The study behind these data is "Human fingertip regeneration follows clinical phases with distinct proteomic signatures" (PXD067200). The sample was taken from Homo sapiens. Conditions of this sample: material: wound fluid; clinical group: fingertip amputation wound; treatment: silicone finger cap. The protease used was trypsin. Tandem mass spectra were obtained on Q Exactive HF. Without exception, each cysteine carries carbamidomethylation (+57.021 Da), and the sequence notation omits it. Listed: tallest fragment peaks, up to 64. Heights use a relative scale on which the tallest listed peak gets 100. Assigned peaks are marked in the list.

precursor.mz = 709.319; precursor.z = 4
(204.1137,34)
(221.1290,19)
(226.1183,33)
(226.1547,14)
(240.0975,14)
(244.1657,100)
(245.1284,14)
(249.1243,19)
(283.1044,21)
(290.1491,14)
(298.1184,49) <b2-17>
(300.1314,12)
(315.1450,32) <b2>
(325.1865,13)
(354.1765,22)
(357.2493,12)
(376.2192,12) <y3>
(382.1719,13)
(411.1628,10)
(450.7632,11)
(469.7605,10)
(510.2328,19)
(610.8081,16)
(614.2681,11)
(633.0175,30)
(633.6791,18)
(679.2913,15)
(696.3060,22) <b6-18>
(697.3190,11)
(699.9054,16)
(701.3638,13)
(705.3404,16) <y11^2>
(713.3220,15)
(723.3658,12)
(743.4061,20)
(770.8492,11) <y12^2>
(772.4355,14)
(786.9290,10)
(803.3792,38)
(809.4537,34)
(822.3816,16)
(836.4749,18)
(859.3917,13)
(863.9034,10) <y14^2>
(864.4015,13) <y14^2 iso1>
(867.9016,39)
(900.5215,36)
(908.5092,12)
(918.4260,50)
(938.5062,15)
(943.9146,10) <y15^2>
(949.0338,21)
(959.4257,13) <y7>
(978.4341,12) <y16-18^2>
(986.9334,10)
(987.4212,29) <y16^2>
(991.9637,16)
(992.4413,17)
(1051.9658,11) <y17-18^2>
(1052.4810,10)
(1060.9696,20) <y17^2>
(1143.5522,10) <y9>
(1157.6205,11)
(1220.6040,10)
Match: WQEGNVFSCSVMHEALH(+15.99)NH(+15.99)YTQK [uncertain]
Neutral mass: 2833.247 Da